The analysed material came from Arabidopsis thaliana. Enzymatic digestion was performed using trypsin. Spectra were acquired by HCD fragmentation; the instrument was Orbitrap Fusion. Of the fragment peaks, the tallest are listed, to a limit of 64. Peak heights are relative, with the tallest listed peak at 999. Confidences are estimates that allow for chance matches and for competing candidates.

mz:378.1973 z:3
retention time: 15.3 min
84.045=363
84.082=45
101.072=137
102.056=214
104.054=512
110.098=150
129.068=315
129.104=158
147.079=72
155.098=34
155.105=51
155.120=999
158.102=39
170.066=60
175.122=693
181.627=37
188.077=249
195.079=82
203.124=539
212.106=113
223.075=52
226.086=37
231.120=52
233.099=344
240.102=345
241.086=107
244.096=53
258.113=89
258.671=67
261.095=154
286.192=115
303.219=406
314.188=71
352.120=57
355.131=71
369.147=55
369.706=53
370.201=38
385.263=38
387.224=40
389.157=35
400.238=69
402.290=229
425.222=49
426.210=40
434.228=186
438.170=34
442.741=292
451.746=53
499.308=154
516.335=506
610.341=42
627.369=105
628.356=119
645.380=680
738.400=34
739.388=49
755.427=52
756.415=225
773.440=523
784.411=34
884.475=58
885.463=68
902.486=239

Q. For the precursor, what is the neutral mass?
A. The neutral mass is 1131.570 Da, from (m/z − 1.00728) × 3.

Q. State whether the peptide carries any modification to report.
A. None to report.

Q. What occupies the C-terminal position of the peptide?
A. Arginine, R.

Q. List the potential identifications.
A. VMEQENVKR, almost certain

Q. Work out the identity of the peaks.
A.
m/z 84.045: imm(E-H2O)
m/z 84.082: imm(K-NH3)
m/z 101.072: imm(Q)
m/z 102.056: imm(E)
m/z 104.054: imm(M)
m/z 175.122: y1
m/z 203.124: a2
m/z 226.086: internal-EN-H2O
m/z 231.120: b2
m/z 233.099: internal-ME-CO
m/z 240.102: internal-EQ-H2O
m/z 244.096: internal-EN
m/z 258.113: internal-EQ
m/z 258.671: y4^2
m/z 261.095: internal-ME
m/z 286.192: y2-NH3
m/z 303.219: y2
m/z 314.188: y5-H2O^2
m/z 385.263: y3-NH3
m/z 387.224: y6^2
m/z 389.157: internal-MEQ
m/z 402.290: y3
m/z 442.741: y7-H2O^2
m/z 451.746: y7^2
m/z 499.308: y4-NH3
m/z 516.335: y4
m/z 627.369: y5-H2O
m/z 628.356: y5-NH3
m/z 645.380: y5
m/z 755.427: y6-H2O
m/z 756.415: y6-NH3
m/z 773.440: y6
m/z 884.475: y7-H2O
m/z 885.463: y7-NH3
m/z 902.486: y7

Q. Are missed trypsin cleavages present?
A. Yes, 1: after K8.

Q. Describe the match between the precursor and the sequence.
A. Compared with the calculated m/z (378.1975), the error amounts to -0.5 ppm.

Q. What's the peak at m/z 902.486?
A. That's y7 at m/z 902.486, in other words the last 7 residues (EQENVKR), charge 1+.